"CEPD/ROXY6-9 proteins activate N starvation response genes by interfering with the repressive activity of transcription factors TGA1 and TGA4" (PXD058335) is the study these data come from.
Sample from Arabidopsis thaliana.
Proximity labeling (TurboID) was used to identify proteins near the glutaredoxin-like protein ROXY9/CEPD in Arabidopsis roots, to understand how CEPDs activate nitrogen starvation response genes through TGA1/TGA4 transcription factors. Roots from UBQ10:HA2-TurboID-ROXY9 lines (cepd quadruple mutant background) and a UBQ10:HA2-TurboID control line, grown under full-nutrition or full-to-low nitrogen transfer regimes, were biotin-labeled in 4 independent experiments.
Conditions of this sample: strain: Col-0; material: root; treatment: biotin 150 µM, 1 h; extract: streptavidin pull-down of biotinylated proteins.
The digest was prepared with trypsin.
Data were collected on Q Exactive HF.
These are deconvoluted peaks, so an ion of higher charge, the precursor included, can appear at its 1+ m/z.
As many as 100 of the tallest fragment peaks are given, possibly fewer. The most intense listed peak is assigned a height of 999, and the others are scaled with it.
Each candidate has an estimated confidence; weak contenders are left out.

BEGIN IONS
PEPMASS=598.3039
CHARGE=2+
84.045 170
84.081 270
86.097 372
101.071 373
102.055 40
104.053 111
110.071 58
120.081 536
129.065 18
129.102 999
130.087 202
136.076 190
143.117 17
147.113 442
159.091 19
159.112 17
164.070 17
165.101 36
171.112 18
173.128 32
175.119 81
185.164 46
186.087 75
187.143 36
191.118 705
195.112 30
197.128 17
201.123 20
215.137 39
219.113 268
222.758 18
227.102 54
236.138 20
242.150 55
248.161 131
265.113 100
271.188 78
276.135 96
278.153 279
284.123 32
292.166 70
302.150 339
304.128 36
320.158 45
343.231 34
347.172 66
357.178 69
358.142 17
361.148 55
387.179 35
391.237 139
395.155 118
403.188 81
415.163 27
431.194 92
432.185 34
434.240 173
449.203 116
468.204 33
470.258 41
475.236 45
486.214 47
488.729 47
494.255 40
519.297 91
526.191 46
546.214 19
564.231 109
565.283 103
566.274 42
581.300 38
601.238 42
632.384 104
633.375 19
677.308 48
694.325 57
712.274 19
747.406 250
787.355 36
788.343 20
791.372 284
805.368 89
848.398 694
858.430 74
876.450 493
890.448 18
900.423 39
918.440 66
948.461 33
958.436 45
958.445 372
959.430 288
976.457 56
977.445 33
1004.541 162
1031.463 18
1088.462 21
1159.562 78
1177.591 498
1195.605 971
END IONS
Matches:
1. [Formyl]-YKEDIQLMK (0.80)
Observed mass: 1194.593 Da
Assigned peaks: imm(E-H2O) = 84.045; imm(K-NH3) = 84.081; imm(L/I) = 86.097; imm(Q) = 101.071; imm(E) = 102.055; imm(M) = 104.053; y1-H2O = 129.102; y1-NH3 = 130.087; imm(Y) = 136.076; y1 = 147.113; a1 = 164.070; y2 = 278.153; a2 = 292.166; b2-H2O = 302.150; b2 = 320.158; DIQ internal = 357.178; y3 = 391.237; b6++ = 403.188; b3-H2O = 431.194; b3 = 449.203; DIQL internal = 470.258; y8-NH3++ = 494.255; y4 = 519.297; b4-H2O = 546.214; b4 = 564.231; y5 = 632.384; b5 = 677.308; y6 = 747.406; b6-H2O = 787.355; b6-NH3 = 788.343; b6 = 805.368; y7-H2O = 858.430; y7 = 876.450; b7 = 918.440; y8 = 1004.541; precursor = 1195.605